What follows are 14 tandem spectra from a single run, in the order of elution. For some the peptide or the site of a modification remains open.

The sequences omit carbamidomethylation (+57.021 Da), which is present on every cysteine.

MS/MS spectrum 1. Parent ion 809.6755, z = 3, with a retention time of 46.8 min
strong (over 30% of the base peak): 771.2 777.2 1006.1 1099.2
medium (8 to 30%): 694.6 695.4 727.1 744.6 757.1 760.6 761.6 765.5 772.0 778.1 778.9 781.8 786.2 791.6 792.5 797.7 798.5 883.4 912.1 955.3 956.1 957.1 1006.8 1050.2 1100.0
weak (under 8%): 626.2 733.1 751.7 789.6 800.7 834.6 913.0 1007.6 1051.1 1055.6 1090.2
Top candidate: TESVTSGPLS(+79.97)PEGS(+79.97)PSKS(+79.97)PSKK
ID confidence: 50%
Close rivals: TESVTSGPLS(+79.97)PEGS(+79.97)PSKSPS(+79.97)KK, 15%; TESVTSGPLS(+79.97)PEGSPS(+79.97)KS(+79.97)PSKK, 10%; TESVTSGPLS(+79.97)PEGSPSKS(+79.97)PS(+79.97)KK, 5%
These differ only in where the modification sits.
Explained peaks (best match): 626.2: y5; 694.6: y12^2+; 733.1: y20^3+; 777.2: precursor-H3PO4^3+; 834.6: y15-H3PO4^2+; 883.4: y15^2+; 912.1: y16^2+; 955.3: y17^2+; 1006.1: y18^2+; 1050.2: y20-H3PO4^2+; 1055.6: y19^2+; 1090.2: y20-H2O^2+; 1099.2: y20^2+

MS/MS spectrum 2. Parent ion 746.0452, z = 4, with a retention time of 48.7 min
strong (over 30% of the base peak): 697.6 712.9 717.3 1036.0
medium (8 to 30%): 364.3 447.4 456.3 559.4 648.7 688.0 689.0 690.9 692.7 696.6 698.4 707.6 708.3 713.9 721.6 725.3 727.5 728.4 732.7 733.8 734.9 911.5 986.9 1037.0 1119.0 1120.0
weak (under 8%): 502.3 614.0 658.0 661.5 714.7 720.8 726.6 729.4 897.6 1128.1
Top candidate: unidentified

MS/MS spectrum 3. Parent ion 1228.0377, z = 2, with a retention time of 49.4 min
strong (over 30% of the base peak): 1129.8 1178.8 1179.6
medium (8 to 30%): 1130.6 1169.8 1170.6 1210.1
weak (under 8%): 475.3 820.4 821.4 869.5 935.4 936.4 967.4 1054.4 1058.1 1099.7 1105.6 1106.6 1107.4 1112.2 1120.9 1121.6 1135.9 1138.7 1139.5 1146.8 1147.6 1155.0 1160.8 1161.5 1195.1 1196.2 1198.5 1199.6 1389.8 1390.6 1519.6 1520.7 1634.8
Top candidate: LQHTGPADDGATRS(+79.97)PS(+79.97)IDSIQK via the M+1 peak
ID confidence: 45%
Close rivals: LQHTGPADDGAT(+79.97)RSPS(+79.97)IDSIQK via the M+1 peak, 20%; LQHTGPADDGATRS(+79.97)PSIDS(+79.97)IQK via the M+1 peak, 10%; LQHTGPADDGAT(+79.97)RSPSIDS(+79.97)IQK via the M+1 peak, 5%
These differ only in where the modification sits.
Explained peaks (best match): 475.3: y4; 820.4: b8; 869.5: y8-H3PO4; 935.4: b9; 936.4: b9 13C; 967.4: y8; 1058.1: y20-H3PO4^2+; 1105.6: b21-H3PO4^2+; 1147.6: b12-NH3; 1178.8: precursor-H3PO4^2+; 1389.8: b14-H3PO4; 1519.6: y13; 1520.7: y13 13C; 1634.8: y14

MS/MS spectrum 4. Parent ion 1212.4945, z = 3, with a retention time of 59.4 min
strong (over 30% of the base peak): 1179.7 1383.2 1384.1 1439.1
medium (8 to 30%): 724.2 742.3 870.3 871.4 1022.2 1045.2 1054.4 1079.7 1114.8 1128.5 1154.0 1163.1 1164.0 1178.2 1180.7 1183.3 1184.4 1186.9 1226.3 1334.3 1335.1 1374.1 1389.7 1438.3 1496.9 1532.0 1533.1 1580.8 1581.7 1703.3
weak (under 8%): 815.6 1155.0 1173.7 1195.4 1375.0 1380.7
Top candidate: VMDEPAVQPSEPVS(+79.97)PSCDYDTETDEAKEDDAK via the M+1 peak
ID confidence: 80%
Explained peaks: 724.2: b7-H2O; 742.3: b7; 815.6: y14^2+; 870.3: b8; 871.4: b8 13C; 1045.2: y18^2+; 1054.4: b10; 1128.5: y19^2+; 1178.2: y20^2+; 1179.7: precursor-H3PO4^3+; 1183.3: b11; 1184.4: b11 13C; 1226.3: y21^2+; 1374.1: y24-H2O^2+; 1383.2: y24^2+; 1496.9: y26^2+; 1532.0: y27^2+ or y28-H3PO4^2+; 1580.8: y28^2+

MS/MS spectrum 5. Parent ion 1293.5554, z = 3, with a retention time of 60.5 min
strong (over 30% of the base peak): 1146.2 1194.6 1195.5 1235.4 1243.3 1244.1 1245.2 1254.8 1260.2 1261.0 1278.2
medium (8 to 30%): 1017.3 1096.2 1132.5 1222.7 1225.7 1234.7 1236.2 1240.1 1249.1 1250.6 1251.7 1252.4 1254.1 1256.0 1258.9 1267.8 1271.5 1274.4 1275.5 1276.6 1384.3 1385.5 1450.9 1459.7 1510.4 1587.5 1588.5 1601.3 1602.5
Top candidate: none found

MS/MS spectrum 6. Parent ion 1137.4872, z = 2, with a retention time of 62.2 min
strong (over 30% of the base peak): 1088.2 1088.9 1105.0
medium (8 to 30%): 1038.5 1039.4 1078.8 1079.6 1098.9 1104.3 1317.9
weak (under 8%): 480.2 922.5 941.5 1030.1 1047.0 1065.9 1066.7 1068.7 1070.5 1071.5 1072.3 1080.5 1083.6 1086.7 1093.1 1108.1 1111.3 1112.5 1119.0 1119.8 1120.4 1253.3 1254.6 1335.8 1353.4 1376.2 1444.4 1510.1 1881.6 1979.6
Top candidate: no peptide assigned

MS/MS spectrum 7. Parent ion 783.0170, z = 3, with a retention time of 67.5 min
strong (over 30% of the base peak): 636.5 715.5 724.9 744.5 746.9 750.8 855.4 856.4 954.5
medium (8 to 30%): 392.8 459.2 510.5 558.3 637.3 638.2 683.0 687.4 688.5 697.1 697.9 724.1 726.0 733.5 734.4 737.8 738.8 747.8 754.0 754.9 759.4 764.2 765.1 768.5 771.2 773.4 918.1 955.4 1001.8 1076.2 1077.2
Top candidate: GDVM(+15.99)S(+79.97)TACGTPGYVAPEVLAQK
ID confidence: 50%
Close rivals: GDVM(+15.99)ST(+79.97)ACGTPGYVAPEVLAQK, 35%; GDVM(+15.99)STACGT(+79.97)PGYVAPEVLAQK, 5%
These differ only in where the modification sits.
Explained peaks (best match): 392.8: y7^2+; 459.2: y4; 558.3: y5; 636.5: y12^2+; 687.4: y6; 697.1: b13^2+; 715.5: y14^2+; 733.5: b15-H3PO4^2+; 737.8: b14-H2O^2+; 746.9: b14^2+; 750.8: precursor-H3PO4^3+; 773.4: b15-H2O^2+; 855.4: y8; 918.1: b8; 954.5: y9; 955.4: y9 13C; 1001.8: b19^2+; 1076.2: b10; 1077.2: b10 13C

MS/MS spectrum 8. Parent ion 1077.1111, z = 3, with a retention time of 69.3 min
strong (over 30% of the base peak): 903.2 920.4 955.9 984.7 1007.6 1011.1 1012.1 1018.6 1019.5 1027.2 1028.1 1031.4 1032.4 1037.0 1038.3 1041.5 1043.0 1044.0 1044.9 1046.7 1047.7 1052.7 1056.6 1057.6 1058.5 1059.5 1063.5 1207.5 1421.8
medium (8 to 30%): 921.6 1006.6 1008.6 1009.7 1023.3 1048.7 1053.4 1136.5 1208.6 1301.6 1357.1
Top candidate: S(+79.97)APDGGDEETQEQLQDQIAESGSIEEEEK via the M+1 peak
ID confidence: 40%
Close rivals: SAPDGGDEET(+79.97)QEQLQDQIAESGSIEEEEK via the M+1 peak, 10%
These differ only in where the modification sits.
Explained peaks (best match): 903.2: y16^2+; 920.4: y8; 1007.6: y9; 1008.6: y9 13C; 1031.4: y18^2+; 1136.5: y10; 1207.5: y11; 1208.6: y11 13C

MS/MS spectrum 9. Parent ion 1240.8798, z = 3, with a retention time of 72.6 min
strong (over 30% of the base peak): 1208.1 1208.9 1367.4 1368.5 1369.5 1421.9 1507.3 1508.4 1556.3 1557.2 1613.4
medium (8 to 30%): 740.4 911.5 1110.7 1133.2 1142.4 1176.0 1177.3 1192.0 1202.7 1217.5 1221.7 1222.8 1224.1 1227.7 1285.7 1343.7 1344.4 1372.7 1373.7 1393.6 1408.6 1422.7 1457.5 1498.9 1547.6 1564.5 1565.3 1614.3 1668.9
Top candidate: YMAENPTAGVVQEEEEDNLEYDS(+79.97)DGNPIAPSKK via the M+1 peak
ID confidence: 70%
Close rivals: YMAENPTAGVVQEEEEDNLEYDSDGNPIAPS(+79.97)KK via the M+1 peak, 10%; YMAENPTAGVVQEEEEDNLEY(+79.97)DSDGNPIAPSKK via the M+1 peak, 5%
These differ only in where the modification sits.
Explained peaks (best match): 740.4: y7; 911.5: y9; 1208.1: precursor-H3PO4^3+; 1343.7: y23^2+; 1372.7: y25-H3PO4^2+ or b13-H2O; 1373.7: y13-H3PO4 or b13-NH3; 1393.6: y24^2+; 1421.9: y25^2+; 1457.5: y26^2+; 1498.9: y27-H2O^2+; 1507.3: y28-H3PO4^2+ or y27^2+; 1556.3: y28^2+; 1564.5: y29-H3PO4^2+; 1613.4: y29^2+; 1668.9: y30-H2O^2+

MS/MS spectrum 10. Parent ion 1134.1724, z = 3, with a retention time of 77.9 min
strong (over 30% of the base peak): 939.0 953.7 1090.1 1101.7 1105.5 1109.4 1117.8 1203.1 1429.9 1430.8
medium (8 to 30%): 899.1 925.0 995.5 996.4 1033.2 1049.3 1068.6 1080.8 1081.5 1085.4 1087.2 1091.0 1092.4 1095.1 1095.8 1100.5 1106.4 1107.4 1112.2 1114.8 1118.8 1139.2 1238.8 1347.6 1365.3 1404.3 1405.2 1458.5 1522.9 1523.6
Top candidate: ELLEEGPQVQPSSEPEVSSTQEDLFDQS(+79.97)SK via the M+1 peak
ID confidence: 20%
Close rivals: ELLEEGPQVQPSSEPEVSSTQEDLFDQSS(+79.97)K via the M+1 peak, 20%; ELLEEGPQVQPSSEPEVS(+79.97)STQEDLFDQSSK via the M+1 peak, 5%
These differ only in where the modification sits.
Explained peaks (best match): 925.0: b17^2+; 939.0: y16^2+; 995.5: b9; 996.4: b9 13C; 1090.1: y20-H3PO4^2+ or y19^2+; 1101.7: precursor-H3PO4^3+; 1105.5: b10-H2O; 1106.4: b10-H2O 13C; 1117.8: b21-H2O^2+; 1139.2: y20^2+; 1203.1: y21^2+; 1365.3: y24^2+; 1458.5: y26^2+; 1522.9: y27^2+; 1523.6: b14

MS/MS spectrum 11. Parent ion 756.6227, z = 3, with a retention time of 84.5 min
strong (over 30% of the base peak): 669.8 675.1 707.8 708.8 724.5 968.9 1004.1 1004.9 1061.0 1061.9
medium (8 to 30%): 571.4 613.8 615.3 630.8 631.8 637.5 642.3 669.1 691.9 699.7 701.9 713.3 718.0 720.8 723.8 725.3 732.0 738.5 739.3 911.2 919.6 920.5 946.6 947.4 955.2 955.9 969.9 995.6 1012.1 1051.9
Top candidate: EAAGGNDS(+79.97)SGAT(+79.97)S(+79.97)PINPAVALE
ID confidence: 20%
Close rivals: EAAGGNDSS(+79.97)GAT(+79.97)S(+79.97)PINPAVALE, 15%; EAAGGNDS(+79.97)S(+79.97)GATS(+79.97)PINPAVALE, 15%
These differ only in where the modification sits.
Explained peaks (best match): 615.3: b7; 713.3: y7; 968.9: b19^2+; 995.6: b20-H2O^2+; 1004.1: b20^2+; 1012.1: b21-H3PO4^2+; 1061.0: b21^2+

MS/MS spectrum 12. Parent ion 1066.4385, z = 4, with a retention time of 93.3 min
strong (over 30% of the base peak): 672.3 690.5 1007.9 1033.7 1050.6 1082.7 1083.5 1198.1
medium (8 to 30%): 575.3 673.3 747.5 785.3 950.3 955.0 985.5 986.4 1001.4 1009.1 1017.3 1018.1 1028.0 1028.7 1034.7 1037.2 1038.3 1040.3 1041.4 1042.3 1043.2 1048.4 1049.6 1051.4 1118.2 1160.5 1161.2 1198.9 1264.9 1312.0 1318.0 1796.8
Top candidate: DCFPYNNYPDS(+79.97)DDDTEAPPPYSPIGDDVQLLPTPSDR
ID confidence: 30%
Close rivals: DCFPYNNY(+79.97)PDSDDDTEAPPPYSPIGDDVQLLPTPSDR, 15%; DCFPY(+79.97)NNYPDSDDDTEAPPPYSPIGDDVQLLPTPSDR, 10%; DCFPYNNYPDSDDDT(+79.97)EAPPPYSPIGDDVQLLPTPSDR, 5%
These differ only in where the modification sits.
Explained peaks (best match): 575.3: y5; 672.3: y6; 673.3: y6 13C; 785.3: y7; 950.3: b15^2+; 985.5: y18^2+; 1033.7: y19^2+; 1082.7: y20^2+; 1118.2: y21^2+; 1312.0: b22-H2O^2+

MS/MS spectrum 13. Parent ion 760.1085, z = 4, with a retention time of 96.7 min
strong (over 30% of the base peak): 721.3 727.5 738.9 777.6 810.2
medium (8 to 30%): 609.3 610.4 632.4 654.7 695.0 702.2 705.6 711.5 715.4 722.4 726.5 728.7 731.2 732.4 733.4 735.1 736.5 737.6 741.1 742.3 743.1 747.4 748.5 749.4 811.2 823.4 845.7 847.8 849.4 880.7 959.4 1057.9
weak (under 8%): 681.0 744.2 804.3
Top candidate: ADLPVITIDPAS(+79.97)PQSPES(+79.97)VDLVNEELK via the M+1 peak
ID confidence: 25%
Close rivals: ADLPVITIDPAS(+79.97)PQS(+79.97)PESVDLVNEELK via the M+1 peak, 25%; ADLPVITIDPASPQS(+79.97)PES(+79.97)VDLVNEELK via the M+1 peak, 5%
These differ only in where the modification sits.
Explained peaks (best match): 609.3: b6; 632.4: y5; 731.2: y6; 823.4: b8; 959.4: y8

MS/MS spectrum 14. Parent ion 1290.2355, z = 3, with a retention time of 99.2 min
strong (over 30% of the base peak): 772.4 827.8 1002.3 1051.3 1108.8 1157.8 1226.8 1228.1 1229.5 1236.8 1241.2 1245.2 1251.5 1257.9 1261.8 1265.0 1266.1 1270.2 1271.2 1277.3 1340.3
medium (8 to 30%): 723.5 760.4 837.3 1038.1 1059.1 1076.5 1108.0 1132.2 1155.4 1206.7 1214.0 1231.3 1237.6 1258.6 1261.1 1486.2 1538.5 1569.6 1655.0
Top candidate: ELEQMDVS(+79.97)SEVNIVNPFALEPTTLDNEDS(+79.97)DTKK via the M+1 peak
ID confidence: 30%
Close rivals: ELEQMDVSS(+79.97)EVNIVNPFALEPTTLDNEDS(+79.97)DTKK via the M+1 peak, 25%; ELEQMDVS(+79.97)SEVNIVNPFALEPTTLDNEDSDT(+79.97)KK via the M+1 peak, 15%; ELEQMDVSS(+79.97)EVNIVNPFALEPTTLDNEDSDT(+79.97)KK via the M+1 peak, 10%
These differ only in where the modification sits.
Explained peaks (best match): 723.5: y13-H3PO4^2+; 772.4: y20^3+ or y13^2+; 837.3: y14^2+; 1002.3: y17^2+ or y18-H3PO4^2+; 1051.3: y18^2+; 1059.1: y19-H3PO4^2+; 1108.0: y19^2+; 1157.8: y20^2+; 1214.0: y21^2+; 1229.5: b11-H3PO4; 1271.2: y22^2+

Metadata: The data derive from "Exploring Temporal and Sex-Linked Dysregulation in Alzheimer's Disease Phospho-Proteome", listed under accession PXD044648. Derived from Mus musculus. Recorded for this sample: material: hippocampus; time: 9 months of age; extract: TiO2-enriched phosphopeptides. Proteolytic enzyme: trypsin. Setup: LTQ Orbitrap Elite, CID. Fragment m/z values are accurate only to about 0.5.